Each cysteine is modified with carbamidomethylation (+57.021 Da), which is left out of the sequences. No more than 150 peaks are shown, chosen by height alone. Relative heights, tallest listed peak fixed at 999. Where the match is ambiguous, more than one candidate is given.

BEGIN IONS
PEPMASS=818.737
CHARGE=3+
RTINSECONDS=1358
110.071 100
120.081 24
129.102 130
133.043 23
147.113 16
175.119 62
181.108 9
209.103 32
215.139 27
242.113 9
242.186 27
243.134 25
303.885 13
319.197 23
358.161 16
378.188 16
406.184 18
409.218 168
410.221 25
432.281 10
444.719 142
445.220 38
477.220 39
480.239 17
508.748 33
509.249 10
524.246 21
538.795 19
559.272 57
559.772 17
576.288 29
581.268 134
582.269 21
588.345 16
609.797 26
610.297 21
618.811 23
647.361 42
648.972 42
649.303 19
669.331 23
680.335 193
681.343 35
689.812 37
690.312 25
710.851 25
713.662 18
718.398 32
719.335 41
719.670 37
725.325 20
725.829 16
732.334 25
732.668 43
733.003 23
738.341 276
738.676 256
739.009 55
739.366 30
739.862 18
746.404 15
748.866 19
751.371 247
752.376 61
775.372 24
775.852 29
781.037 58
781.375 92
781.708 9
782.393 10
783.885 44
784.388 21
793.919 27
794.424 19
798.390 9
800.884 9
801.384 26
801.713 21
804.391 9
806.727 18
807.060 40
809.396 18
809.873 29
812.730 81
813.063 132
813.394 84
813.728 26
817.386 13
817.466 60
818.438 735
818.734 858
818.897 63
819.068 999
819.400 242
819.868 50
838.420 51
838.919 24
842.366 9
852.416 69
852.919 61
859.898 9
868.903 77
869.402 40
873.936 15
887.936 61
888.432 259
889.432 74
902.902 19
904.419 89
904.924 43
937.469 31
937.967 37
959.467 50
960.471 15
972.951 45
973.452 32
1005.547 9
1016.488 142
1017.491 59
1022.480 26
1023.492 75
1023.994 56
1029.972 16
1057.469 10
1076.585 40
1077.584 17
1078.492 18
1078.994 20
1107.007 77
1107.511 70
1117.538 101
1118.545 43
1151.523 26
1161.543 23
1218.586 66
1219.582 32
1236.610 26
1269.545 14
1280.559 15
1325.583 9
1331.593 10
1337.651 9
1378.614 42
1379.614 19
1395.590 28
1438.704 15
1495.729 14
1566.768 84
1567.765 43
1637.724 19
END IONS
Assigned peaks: parent^3+ isotope = 819.068; parent^3+ = 818.734; y22^3+ = 738.341; y8 = 888.432; y22^3+ isotope = 738.676; y7 = 751.371; parent^3+ 2nd isotope = 819.400; y6 = 680.335; y3 = 409.218; y10 = 1016.488; y8^2+ = 444.719; y5 = 581.268; parent-18^3+ isotope = 813.063; y11 = 1117.538; H immonium = 110.071; y23^3+ isotope = 781.375; y18^2+ = 904.419; b16 = 1566.768; parent-18^3+ 2nd isotope = 813.394; parent-18^3+ = 812.730; y17^2+ = 868.903; y22^2+ = 1107.007; b21^2+ = 1023.492; y8 isotope = 889.432; y22^2+ isotope = 1107.511; b17^2+ = 852.416; y12 = 1218.586; y1 = 175.119; b18^2+ = 887.936; b17^2+ isotope = 852.919; y7 isotope = 752.376; y10 isotope = 1017.491; y23^3+ = 781.037; y11^2+ = 559.272; b21^2+ isotope = 1023.994; y22^3+ 2nd isotope = 739.009; y9 = 959.467; y19^2+ = 972.951; b16^2+ = 783.885; b16 isotope = 1567.765; y18^2+ isotope = 904.924; y11 isotope = 1118.545; y13 = 1378.614; b6 = 647.361; y21^3+ = 719.335; b11 = 1076.585; y17^2+ isotope = 869.402; y8^2+ isotope = 445.220; y13^2+ = 689.812; b19^2+ isotope = 937.967; y21^3+ isotope = 719.670; y6 isotope = 681.343; y10^2+ = 508.748; y19^2+ isotope = 973.452; int(HA) = 209.103; y12 isotope = 1219.582; b7 = 718.398; b19^2+ = 937.469; b15-18^2+ = 739.366; y15^2+ = 775.852; b2 = 242.186; parent-18^3+ 3rd isotope = 813.728; y12^2+ = 609.797; b12 = 1236.610; y3 isotope = 410.221; y13^2+ isotope = 690.312; b14-18^2+ = 710.851; b16-17^2+ = 775.372; F immonium = 120.081; b13^2+ = 669.331; C(cam) immonium = 133.043; b12^2+ = 618.811; y5 isotope = 582.269; y4 = 524.246; b16^2+ isotope = 784.388; y12^2+ isotope = 610.297; y21^2+ isotope = 1078.994; y14^2+ = 725.325; b11^2+ = 538.795; y16 = 1637.724; y13 isotope = 1379.614; y21^2+ = 1078.492; int(GPNH) = 406.184; b15-18^2+ isotope = 739.862; y9^2+ = 480.239; y11^2+ isotope = 559.772; b11 isotope = 1077.584; y14^2+ isotope = 725.829; y20^2+ = 1029.972; b14 = 1438.704; y9 isotope = 960.471; b15 = 1495.729; y10^2+ isotope = 509.249; y23^3+ 2nd isotope = 781.708; b13 = 1337.651; int(HA-28) = 181.108; y17-18^2+ = 859.898; b10 = 1005.547
Proposed peptides:
#1 LKGPNHAVSTACTTGAHAVGDSFR: 98%
Mods: only the fixed ones
Chemical formula: C103H164N34O34S
Share of listed intensity explained: 79%
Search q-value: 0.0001
Organism: Homo sapiens
Probably mixed in: LEDEEEM[Oxidation]NAELTAK (2+), giving y1 = 147.113; b2 = 243.134; y3 = 319.197; b3 = 358.161; y4 = 432.281; y7 = 746.404; y9 = 1022.480; y10 = 1151.523; y11 = 1280.559; y12 = 1395.590

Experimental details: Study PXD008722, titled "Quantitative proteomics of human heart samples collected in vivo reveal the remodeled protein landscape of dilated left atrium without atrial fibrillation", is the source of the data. The biological source of the sample is Homo sapiens. Sample details: material: right atrium biopsy; clinical group: mitral valve regurgitation; fraction: 6. Proteolysis was carried out with trypsin. Fragment spectra were generated by HCD and measured on Q Exactive.